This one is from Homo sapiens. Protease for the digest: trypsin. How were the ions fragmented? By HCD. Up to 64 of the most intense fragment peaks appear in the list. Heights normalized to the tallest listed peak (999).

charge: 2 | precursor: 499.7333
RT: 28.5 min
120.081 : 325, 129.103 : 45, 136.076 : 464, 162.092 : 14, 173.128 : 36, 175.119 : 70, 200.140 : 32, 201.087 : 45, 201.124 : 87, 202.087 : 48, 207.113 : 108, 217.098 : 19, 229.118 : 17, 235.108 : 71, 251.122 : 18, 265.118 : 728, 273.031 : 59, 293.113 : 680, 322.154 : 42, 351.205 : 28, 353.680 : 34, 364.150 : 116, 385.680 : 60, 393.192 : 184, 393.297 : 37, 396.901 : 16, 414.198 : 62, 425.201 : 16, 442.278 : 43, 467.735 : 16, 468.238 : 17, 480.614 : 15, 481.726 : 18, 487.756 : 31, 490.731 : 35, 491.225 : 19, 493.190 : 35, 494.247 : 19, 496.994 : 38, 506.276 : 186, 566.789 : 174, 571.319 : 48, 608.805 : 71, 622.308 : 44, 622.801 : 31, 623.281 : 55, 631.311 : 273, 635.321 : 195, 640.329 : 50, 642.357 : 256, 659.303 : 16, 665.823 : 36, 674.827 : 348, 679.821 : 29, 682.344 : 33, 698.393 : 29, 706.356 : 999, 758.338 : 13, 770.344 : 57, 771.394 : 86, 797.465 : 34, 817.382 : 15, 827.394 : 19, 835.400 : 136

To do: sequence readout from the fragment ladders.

The precursor appears at m/z 499.7333 with charge 2+; its neutral mass is 997.452 Da.

Start at 19.018 (water plus a proton) and follow the y series from the C-terminus:
y1 175.119: +156.101 = R
y2 322.154: +147.035 = M(+15.99)
y3 393.192: +71.038 = A
y4 506.276: +113.084 = L/I
y5 635.321: +129.045 = E
y6 706.356: +71.035 = A
y7 835.400: +129.044 = E
Final y -> MH+: 163.06 = Y

b ladder as read from the N-terminus, with a proton (1.007) as the base:
b2 293.113: +292.106 = a gap that could be E + Y
b3 364.150: +71.037 = A
b4 493.190: +129.040 = E

It matches YEAELAM[Oxidation]R, which is 997.454 Da by calculation. Caveat: nothing in these steps tells L from I.

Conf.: 99%
Fragment ions: y1 175.12, y2 322.15, y3 393.19, y4 506.28, y5 635.32, y6 706.36, y6²⁺ 353.68, y7 835.40, b2 293.11, b3 364.15, b4 493.19, y4-CH4SO 442.28, y5-CH4SO 571.32, y6-CH4SO 642.36, y7-H2O 817.38, b6-H2O 659.30, a2 265.12, p-CH4SO²⁺ 467.74, p-H2O²⁺ 490.73, p-NH3²⁺ 491.23, internal EA 201.09, imm Y 136.08, p-CH4SO²⁺ 13C 468.24